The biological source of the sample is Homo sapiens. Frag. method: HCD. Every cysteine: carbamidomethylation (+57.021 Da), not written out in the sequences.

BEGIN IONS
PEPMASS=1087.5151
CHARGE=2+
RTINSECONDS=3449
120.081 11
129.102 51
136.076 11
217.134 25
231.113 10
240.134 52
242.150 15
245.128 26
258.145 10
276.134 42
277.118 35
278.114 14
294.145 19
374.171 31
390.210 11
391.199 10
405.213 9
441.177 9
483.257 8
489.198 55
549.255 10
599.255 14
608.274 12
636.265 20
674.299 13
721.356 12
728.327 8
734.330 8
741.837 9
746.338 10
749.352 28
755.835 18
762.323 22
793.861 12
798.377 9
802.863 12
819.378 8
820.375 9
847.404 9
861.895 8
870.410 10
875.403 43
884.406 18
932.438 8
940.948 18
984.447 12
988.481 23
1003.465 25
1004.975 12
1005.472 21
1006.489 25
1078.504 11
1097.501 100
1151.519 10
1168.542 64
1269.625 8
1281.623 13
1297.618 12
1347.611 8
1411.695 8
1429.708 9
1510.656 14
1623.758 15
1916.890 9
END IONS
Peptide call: EKPFEDFLPSHYNYLQF 99%
Mods: none
Formula: C105H140N22O29
Calculated monoisotopic mass: 2173.0157 Da
Error: -0.0 ppm
Matched intensity: 58%
Taxon: Homo sapiens
Peak identities:
ion	m/z
y2+	294.145
y6+	847.404
y9+	1168.542
y10+	1281.623
y15+	1916.890
b2+	258.145
b6+	746.338
b8+	1006.489
b14++	884.406
b15++	940.948
b16++	1004.975
y2-H2O+	276.134
y2-NH3+	277.118
y9-NH3+	1151.519
b2-H2O+	240.134
b6-H2O+	728.327
b7-H2O+	875.403
b8-H2O+	988.481
b13-H2O++	793.861
b15-NH3++	932.438
prec-H2O++	1078.504
int. PFE	374.171
int. NYL	391.199
int. YLQ	405.213
int. YNY	441.177
int. PFED	489.198
int. PSHYN	599.255
int. PFEDF	636.265
int. PFEDFL	749.352
int. PSHYNY	762.323
imm(F)	120.081
imm(Y)	136.076
b16++ M+1	1005.472